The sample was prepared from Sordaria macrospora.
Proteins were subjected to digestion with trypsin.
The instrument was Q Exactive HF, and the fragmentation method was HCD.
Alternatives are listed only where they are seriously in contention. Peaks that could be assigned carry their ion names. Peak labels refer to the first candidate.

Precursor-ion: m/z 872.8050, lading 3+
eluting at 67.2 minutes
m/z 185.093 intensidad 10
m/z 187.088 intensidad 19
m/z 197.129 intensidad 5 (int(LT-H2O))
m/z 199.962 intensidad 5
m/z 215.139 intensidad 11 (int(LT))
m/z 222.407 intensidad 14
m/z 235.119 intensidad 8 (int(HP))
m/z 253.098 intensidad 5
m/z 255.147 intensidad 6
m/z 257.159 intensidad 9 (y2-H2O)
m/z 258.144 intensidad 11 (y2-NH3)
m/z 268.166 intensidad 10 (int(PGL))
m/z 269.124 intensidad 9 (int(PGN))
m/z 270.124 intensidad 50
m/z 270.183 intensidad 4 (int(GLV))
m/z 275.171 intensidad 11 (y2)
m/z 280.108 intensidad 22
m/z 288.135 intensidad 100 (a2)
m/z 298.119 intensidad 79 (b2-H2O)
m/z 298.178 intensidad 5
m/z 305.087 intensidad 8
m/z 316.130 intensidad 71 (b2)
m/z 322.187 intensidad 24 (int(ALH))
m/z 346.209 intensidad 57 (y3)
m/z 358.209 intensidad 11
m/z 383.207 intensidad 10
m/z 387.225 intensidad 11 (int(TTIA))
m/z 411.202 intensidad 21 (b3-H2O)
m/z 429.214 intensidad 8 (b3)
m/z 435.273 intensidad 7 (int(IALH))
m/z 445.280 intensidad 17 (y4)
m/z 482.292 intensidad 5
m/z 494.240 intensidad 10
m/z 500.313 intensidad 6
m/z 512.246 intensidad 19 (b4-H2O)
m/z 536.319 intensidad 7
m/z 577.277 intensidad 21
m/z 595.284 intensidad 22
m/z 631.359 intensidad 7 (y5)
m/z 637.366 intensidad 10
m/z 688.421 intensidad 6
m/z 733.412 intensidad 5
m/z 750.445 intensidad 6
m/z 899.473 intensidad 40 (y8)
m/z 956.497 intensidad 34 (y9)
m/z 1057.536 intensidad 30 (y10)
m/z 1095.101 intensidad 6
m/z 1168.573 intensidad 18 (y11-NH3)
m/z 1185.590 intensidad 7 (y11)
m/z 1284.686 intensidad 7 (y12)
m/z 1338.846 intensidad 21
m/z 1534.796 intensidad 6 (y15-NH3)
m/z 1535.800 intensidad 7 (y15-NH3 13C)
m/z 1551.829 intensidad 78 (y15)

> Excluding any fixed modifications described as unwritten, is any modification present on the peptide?
No, there is none to report.

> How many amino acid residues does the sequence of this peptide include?
It has 24 residues.

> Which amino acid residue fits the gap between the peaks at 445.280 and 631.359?
The two peaks differ by 186.079; this matches tryptophan (W), residue mass 186.079.

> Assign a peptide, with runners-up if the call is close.
* EWLTTIALHPGLVQTGPGNWVAQK [99%]

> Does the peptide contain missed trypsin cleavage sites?
Zero.

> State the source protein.
NAD(P)-binding protein (SMACR_12125, A0A8S9A100), residues 186 to 209.

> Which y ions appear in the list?
y2, y3, y4, y5, y8, y9, y10, y11, y12 and y15.

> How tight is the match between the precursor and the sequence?
Since the calculated m/z is 872.8026, the error works out to +2.7 ppm.